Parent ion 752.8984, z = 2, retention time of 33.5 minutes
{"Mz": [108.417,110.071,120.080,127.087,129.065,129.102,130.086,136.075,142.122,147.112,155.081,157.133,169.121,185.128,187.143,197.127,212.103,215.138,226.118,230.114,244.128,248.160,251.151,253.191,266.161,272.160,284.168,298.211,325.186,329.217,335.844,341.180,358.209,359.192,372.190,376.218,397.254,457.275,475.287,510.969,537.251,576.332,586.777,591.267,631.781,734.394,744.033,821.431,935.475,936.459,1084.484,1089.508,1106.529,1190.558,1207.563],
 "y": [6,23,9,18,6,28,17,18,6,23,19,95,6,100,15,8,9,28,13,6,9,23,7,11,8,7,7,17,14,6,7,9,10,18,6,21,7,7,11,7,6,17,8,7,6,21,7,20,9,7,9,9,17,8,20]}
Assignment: AIITGNNSGTTVQTK
Probability: 99%
Formula: C62H109N19O24 | Calculated mass: 1503.7893 Da | Matched intensity: 65% | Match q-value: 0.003 | Measured neutral mass: 1503.782 Da | Specificity: one end was not made by the enzyme
Explained peaks:
129.10  y1-H2O
130.09  y1-NH3
147.11  y1
157.13  a2
185.13  b2
187.14  internal-IT-CO
197.13  internal-IT-H2O
212.10  internal-QT-H2O
215.14  internal-IT
230.11  internal-QT
248.16  y2
272.16  internal-ITG
298.21  b3
358.21  y3-H2O
359.19  y3-NH3
376.22  y3
457.28  y4-H2O
475.29  y4
576.33  y5
734.39  y7
821.43  y8
935.48  y9
1089.51  y11-NH3
1106.53  y11
1190.56  y12-NH3

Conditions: Enzyme: trypsin. Acquired on Q Exactive with HCD.